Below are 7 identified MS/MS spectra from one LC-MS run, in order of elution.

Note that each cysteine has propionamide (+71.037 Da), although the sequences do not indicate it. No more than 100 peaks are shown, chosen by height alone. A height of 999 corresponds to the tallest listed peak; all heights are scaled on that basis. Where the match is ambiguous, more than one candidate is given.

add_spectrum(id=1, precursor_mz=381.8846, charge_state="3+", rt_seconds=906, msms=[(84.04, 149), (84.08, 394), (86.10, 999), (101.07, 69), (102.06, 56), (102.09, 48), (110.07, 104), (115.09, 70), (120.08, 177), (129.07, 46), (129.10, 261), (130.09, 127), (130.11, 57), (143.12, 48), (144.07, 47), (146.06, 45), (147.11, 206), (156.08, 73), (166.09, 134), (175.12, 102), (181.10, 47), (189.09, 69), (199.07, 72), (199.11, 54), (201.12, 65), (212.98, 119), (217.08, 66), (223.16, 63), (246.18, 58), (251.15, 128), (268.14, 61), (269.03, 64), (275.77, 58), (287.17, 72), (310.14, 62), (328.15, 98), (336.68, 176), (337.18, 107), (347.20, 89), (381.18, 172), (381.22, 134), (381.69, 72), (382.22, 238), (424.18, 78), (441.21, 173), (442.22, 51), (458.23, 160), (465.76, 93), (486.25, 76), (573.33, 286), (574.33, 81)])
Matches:
* KSNQIPTEVK, high, 90%
Mods: none
Chemical formula: C49H86N14O17
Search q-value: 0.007
Residues whose order the peaks leave open: K1-Q4, P6-E8
Fragment assignments: immonium L/I 86.10, immonium K-NH3 84.08, y5 573.33, y1-H2O 129.10, y1 147.11, b4-NH3 441.21, b4 458.23, immonium E-H2O 84.04, y1-NH3 130.09, PTE internal 328.15, y5 2+ 287.17, immonium Q 101.07, PTE-H2O internal 310.14, y2 246.18, y1-H2O isotope 130.11, immonium E 102.06, b2-NH3 199.11

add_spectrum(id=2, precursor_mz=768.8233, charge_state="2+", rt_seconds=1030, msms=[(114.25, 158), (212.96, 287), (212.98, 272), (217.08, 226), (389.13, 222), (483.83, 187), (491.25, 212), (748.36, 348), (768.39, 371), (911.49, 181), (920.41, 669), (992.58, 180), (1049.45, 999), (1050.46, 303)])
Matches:
* SEDGVEGDAGETQSR, high, 90%
Mods: none
Chemical formula: C58H93N19O30
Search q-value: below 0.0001
Residues whose order the peaks leave open: S1-E2, D3-G4, G7-D8, A9-E11, T12-R15
Fragment assignments: y10 1049.45, y9 920.41, y7 748.36, y10 isotope 1050.46, b2 217.08, b4 389.13, y4 491.25

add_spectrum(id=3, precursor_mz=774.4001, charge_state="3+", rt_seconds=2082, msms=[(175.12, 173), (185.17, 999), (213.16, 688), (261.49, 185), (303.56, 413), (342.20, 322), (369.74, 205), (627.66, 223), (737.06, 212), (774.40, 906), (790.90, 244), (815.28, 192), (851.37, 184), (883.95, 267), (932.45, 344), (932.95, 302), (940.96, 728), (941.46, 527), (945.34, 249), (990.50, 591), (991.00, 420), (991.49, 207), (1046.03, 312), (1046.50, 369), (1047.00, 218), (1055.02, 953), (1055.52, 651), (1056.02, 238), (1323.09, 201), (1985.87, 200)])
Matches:
* LVEVNGENVEKETHQQVVNR, high, 90%
Mods: none
Chemical formula: C97H161N31O35
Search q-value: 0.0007
Residues whose order the peaks leave open: L1-V2, G6-N19
Fragment assignments: a2 185.17, y18 2+ 1055.02, parent 3+ 774.40, y16 2+ 940.96, b2 213.16, y18 2+ isotope 1055.52, y17 2+ 990.50, y16 2+ isotope 941.46, y17 2+ isotope 991.00, y18-NH3 2+ 1046.50, y16-NH3 2+ 932.45, b3 342.20, y18-H2O 2+ 1046.03, y16-NH3 2+ isotope 932.95, y15 2+ 883.95, y18 2+ 2nd isotope 1056.02, y18-NH3 2+ isotope 1047.00, y1 175.12

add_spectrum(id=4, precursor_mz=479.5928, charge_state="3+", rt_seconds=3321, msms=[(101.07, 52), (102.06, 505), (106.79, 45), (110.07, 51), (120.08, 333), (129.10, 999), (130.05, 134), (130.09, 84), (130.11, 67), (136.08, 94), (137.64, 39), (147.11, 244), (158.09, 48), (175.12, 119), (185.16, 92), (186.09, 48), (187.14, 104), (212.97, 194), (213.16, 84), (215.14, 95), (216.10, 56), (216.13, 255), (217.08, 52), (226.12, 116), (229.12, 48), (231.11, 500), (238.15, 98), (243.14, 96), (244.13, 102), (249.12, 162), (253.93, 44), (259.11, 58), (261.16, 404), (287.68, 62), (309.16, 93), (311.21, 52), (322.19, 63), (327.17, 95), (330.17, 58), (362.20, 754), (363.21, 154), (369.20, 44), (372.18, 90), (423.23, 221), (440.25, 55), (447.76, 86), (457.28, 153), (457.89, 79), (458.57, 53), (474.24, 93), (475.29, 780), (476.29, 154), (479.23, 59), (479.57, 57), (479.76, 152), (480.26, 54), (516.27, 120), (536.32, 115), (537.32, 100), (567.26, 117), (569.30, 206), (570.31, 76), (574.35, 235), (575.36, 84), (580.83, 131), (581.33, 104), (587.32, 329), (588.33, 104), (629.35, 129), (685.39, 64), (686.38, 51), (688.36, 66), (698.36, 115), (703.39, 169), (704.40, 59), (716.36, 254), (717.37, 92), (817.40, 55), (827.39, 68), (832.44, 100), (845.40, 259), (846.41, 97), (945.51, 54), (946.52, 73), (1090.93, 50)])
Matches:
* EFSKLEEVLTNK, very high, 99%
Mods: none
Chemical formula: C64H105N15O22
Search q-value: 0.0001
Residues whose order the peaks leave open: E1-F2, S3-K4
Fragment assignments: y1-H2O 129.10, y4 475.29, y3 362.20, a1 102.06, y2 261.16, immonium F 120.08, b5-H2O 587.32, b7-H2O 845.40, SK internal 216.13, b6-H2O 716.36, y1 147.11, y5 574.35, y6 703.39, a2 249.12, y3 isotope 363.21, FSKL internal 476.29, y4-H2O 457.28, y10 2+ 580.83, y10 2+ isotope 581.33, LT-CO internal 187.14, y2-NH3 244.13, y7 832.44, y4 2+ 238.15, b7-H2O isotope 846.41, LT internal 215.14, b4-H2O 474.24, VL-CO internal 185.16, y1-NH3 130.09, VL internal 213.16, y1-H2O isotope 130.11, y6-H2O 685.39, y5 2+ 287.68, y6 isotope 704.40, b2-H2O 259.11, TN internal 216.10, y8 945.51, y6-NH3 686.38, EV internal 229.12

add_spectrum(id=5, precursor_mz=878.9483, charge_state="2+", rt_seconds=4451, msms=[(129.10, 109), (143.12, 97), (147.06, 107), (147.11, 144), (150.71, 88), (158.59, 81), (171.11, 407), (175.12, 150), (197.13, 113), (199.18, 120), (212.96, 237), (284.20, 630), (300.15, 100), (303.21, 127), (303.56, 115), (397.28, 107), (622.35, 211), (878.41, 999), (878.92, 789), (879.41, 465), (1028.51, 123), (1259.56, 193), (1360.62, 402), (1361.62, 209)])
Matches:
* AVLITGCDSGFGFSLAK, high, 90%
Mods: only the fixed ones
Chemical formula: C79H125N19O24S
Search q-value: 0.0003
Residues whose order the peaks leave open: A1-V2, G6-C7, D8-F11, G12-A16
Fragment assignments: b3 284.20, b2 171.11, y13 1360.62, y6 622.35, y13 isotope 1361.62, y12 1259.56, y1 147.11, y10 1028.51, y1-H2O 129.10, b4 397.28, a2 143.12

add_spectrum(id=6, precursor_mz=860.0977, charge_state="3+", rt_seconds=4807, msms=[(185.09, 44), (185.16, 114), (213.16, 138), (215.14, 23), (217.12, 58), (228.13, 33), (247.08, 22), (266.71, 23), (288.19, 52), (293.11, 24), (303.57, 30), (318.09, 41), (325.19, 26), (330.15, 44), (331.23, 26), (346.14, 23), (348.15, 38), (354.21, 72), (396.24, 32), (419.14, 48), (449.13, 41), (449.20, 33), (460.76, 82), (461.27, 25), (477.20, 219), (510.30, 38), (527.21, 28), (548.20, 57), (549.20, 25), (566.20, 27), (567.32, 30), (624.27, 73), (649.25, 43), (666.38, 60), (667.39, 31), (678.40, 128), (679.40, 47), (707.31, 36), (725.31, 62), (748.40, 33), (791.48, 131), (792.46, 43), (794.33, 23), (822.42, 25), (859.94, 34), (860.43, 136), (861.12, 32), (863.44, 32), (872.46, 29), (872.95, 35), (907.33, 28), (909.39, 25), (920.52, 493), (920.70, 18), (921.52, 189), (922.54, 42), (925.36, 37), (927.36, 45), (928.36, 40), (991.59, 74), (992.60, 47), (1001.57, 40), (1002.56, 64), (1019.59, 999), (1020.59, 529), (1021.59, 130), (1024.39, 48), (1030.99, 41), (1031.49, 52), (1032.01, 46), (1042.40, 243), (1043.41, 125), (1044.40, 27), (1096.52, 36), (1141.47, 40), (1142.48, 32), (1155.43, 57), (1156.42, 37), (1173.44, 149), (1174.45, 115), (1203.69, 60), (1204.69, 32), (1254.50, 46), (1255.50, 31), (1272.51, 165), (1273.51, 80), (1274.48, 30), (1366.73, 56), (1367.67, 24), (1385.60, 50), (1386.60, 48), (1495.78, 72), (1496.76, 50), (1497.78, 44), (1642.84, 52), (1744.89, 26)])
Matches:
* KGPAPLNLEVPSYEFTSDDMVIVG, very high, 99%
Mods: none
Chemical formula: C116H180N26O38S
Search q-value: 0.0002
Residues whose order the peaks leave open: K1-A4, P5-N7, P11-S12, S17-D19, I22-G24
Fragment assignments: b10 1019.59, b10 isotope 1020.59, b9 920.52, PSYE internal 477.20, b9 isotope 921.52, VI internal 213.16, b8 791.48, b7 678.40, VI-CO internal 185.16, b9 2+ 460.76, a10 991.59, PSYEF internal 624.27, b4 354.21, b14 1495.78, b10-NH3 1002.56, PSYEFT internal 725.31, PLNLEV internal 666.38, b12 1203.69, b13 1366.73, b19 2+ isotope 1031.49, b15 1642.84, y3 288.19, TSDD internal 419.14, b7 isotope 679.40, a10 isotope 992.60, PSY-H2O internal 330.15, PS internal 185.09, SDD internal 318.09, b19 2+ 1030.99, SDDM internal 449.13, b10-H2O 1001.57, b10 2+ 510.30, PSY internal 348.15, b20 2+ 1096.52, LN internal 228.13, b14 2+ 748.40, b8 2+ 396.24, b16-H2O 2+ 863.44, b12 isotope 1204.69, PLNLEV internal isotope 667.39, PLNLE internal 567.32, b16 2+ 872.46, SYEF internal 527.21, PLN internal 325.19, b9 2+ isotope 461.27, YE internal 293.11, DMV internal 346.14, DM internal 247.08

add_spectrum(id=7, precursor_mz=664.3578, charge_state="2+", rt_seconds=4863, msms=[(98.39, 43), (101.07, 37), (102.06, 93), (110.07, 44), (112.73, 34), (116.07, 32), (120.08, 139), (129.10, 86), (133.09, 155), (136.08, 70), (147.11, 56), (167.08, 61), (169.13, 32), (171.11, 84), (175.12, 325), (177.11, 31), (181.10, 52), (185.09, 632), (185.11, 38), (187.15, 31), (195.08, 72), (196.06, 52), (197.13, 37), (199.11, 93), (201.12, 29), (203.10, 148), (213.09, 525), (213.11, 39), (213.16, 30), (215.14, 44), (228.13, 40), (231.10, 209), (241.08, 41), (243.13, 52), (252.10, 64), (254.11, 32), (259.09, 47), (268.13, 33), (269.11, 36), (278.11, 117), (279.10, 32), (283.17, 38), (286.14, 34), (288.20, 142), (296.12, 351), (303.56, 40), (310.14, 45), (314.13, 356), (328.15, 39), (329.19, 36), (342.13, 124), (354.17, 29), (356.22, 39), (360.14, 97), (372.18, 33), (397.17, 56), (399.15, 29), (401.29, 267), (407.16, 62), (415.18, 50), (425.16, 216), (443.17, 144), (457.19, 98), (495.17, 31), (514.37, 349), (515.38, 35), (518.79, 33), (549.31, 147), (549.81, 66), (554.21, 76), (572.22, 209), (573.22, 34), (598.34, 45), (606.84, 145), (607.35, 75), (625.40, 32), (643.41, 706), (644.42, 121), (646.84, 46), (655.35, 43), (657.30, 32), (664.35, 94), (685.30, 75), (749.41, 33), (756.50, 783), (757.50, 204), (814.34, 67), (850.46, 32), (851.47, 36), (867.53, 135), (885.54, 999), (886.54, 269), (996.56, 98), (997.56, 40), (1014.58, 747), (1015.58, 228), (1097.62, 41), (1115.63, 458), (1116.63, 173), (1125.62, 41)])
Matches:
* DPTEEIEILLR, very high, 99%
Mods: none
Chemical formula: C58H98N14O21
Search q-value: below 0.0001
Residues whose order the peaks leave open: none
Fragment assignments: y7 885.54, y6 756.50, y8 1014.58, y5 643.41, a2 185.09, b2 213.09, y9 1115.63, b3 314.13, b3-H2O 296.12, y4 514.37, y1 175.12, y7 isotope 886.54, y3 401.29, y8 isotope 1015.58, b4-H2O 425.16, TE internal 231.10, b5 572.22, y6 isotope 757.50, y9 isotope 1116.63, TE-CO internal 203.10, y9-H2O 2+ 549.31, y10 2+ 606.84, b4 443.17, y2 288.20, y7-H2O 867.53, TEE-H2O internal 342.13, y5 isotope 644.42, PTEE internal 457.19, y8-H2O 996.56, TEE internal 360.14, immonium E 102.06, PT internal 199.11, PT-CO internal 171.11, b5-H2O 554.21, b6 685.30, b2-H2O 195.08, b7 814.34, y9-H2O 2+ isotope 549.81, PT-H2O internal 181.10, EI internal 243.13, a4 415.18, EE internal 259.09, PTE-H2O internal 310.14, EI-CO internal 215.14, parent-H2O 2+ 655.35, y9-H2O 1097.62, EE-H2O internal 241.08, y8-H2O isotope 997.56, PTE internal 328.15, IEI internal 356.22, b5 isotope 573.22, a3 286.14, EEI internal 372.18, y5-H2O 625.40, a6 657.30, EEI-H2O internal 354.17

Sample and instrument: Sample origin: Bos taurus. The study asks why Holstein dairy cows with high milk urea concentrations have lower renal clearance of urea, uric acid and creatinine. It compares renal clearance and the kidney cortex and medulla proteome of 9 high-milk-urea cows with 9 low-milk-urea cows kept on the same diet. Sample conditions: strain: German Holstein; material: kidney cortex and medulla; medium: total mixed ration, 15% crude protein. Digestion was done with trypsin. The experiment used Q Exactive HF as its mass spectrometer.